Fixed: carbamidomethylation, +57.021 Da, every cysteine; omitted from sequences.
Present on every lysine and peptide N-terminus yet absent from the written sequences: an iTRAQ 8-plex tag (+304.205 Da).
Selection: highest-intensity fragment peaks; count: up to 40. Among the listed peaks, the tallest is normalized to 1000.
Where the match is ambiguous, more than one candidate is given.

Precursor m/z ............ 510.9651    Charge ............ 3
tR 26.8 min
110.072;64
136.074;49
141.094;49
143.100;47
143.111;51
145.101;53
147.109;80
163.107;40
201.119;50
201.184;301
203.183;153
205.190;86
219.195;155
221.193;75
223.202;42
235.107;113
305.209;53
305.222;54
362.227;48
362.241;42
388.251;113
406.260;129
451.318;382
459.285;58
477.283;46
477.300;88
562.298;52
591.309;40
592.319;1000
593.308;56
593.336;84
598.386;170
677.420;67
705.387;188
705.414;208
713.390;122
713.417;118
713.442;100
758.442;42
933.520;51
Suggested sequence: TADLIDFK 0.99
PTMs: only the fixed ones
Formula: C56[13C]14H115N15[15N]2O20
Calculated mass: 1529.8915 Da
Matched intensity: 49%
Cleavages seen: 7 of 7
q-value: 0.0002
Order taken from the database: none
Fragment ions:
* 451.318 = y1
* 598.386 = y2
* 713.417 = y3
* 406.260 = b1
* 477.300 = b2
* 592.319 = b3
* 705.414 = b4
* 933.520 = b6
* 459.285 = b2-H2O
* 677.420 = a4
* 305.209 = cleaved tag

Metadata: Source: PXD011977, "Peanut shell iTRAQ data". Derived from Arachis hypogaea. Digestion: trypsin. Instrument of acquisition: TripleTOF 5600.